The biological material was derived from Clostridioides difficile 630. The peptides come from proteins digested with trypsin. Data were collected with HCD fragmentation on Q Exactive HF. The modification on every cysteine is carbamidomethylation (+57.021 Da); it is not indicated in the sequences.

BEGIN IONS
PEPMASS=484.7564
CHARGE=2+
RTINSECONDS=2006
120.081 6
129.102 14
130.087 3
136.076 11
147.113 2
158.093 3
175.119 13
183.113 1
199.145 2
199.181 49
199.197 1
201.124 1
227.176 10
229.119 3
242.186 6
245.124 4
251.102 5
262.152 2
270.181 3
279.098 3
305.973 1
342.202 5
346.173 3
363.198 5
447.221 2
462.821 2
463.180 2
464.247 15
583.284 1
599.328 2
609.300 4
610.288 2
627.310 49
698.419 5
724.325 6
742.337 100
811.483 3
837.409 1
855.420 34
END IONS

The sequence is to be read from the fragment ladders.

The precursor sits at m/z 484.7564 with charge 2+, so the neutral mass is 967.498 Da.

y series, C-terminal residue first, counted from water plus a proton (19.018):
y1 175.119: +156.101 = R
y2 262.152: +87.033 = S
y3 363.198: +101.046 = T
y4 464.247: +101.049 = T
y5 627.310: +163.063 = Y
y6 742.337: +115.027 = D
y7 855.420: +113.083 = L/I
Mass difference, last y ion to MH+: 113.09 = L/I

b series, read from the N-terminus, starting from a proton (1.007):
b2 227.176: +226.169 = maybe L/I + L/I
b3 342.202: +115.026 = D

The matching sequence is ILDYTTSR, which has a calculated mass of 967.497 Da. The masses do not tell L from I, so that choice is not read from the ladders.

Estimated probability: 0.99
Peak annotations: [(136.076, "imm. Y"), (158.093, "y1-NH3"), (175.119, "y1"), (199.181, "a2"), (201.124, "int. LD-CO"), (227.176, "b2"), (229.119, "int. LD"), (245.124, "y2-NH3"), (251.102, "int. DY-CO"), (262.152, "y2"), (279.098, "int. DY"), (342.202, "b3"), (346.173, "y3-NH3"), (363.198, "y3"), (447.221, "y4-NH3"), (464.247, "y4"), (609.300, "y5-H2O"), (610.288, "y5-NH3"), (627.310, "y5"), (724.325, "y6-H2O"), (742.337, "y6"), (837.409, "y7-H2O"), (855.420, "y7")]